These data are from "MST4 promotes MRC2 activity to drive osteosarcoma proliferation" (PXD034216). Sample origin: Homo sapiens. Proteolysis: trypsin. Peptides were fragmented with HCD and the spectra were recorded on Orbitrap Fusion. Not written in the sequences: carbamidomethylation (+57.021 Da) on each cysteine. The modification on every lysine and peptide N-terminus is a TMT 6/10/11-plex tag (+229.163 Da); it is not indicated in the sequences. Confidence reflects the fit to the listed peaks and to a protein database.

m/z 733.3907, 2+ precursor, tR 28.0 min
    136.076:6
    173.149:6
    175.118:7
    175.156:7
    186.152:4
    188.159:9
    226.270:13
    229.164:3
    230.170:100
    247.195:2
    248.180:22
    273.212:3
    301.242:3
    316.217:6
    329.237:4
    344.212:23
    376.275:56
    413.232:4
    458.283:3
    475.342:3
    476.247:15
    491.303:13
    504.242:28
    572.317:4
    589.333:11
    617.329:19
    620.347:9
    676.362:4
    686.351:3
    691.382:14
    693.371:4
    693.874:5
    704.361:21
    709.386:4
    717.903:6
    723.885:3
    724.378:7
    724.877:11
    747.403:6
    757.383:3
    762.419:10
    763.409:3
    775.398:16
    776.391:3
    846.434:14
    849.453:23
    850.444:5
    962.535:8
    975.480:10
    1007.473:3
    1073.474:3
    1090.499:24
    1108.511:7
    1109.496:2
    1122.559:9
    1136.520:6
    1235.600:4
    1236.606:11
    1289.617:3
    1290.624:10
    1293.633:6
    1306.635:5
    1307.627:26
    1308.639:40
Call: NCLSAAEDK (confidence 0.99)
PTMs: only the fixed ones
Chemical formula: C55[13C]8H106N14[15N]2O21S
Calculated monoisotopic mass: 1464.7648 Da
Precursor error: +1.4 ppm
Matched intensity: 64%
Bond coverage: 8 of 8
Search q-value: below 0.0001
Source protein: Core histone macro-H2A.2 (MACROH2A2, Q9P0M6)
Position in protein: 296-304
Organism: Homo sapiens
Neutral mass: 1464.767 Da
Stretches of unproven order: none
Marked peaks:
mz,ion
230.170,intact tag
316.217,a1
344.212,b1
376.275,y1
476.247,a2
491.303,y2
504.242,b2
589.333,a3
617.329,b3
620.347,y3
676.362,a4
686.351,b4-H2O
691.382,y4
704.361,b4
724.378,p-H2O 2+
724.877,p-NH3 2+
747.403,a5
757.383,b5-H2O
762.419,y5
775.398,b5
846.434,b6
849.453,y6
962.535,y7
975.480,b7
1073.474,b8-NH3
1090.499,b8
1122.559,y8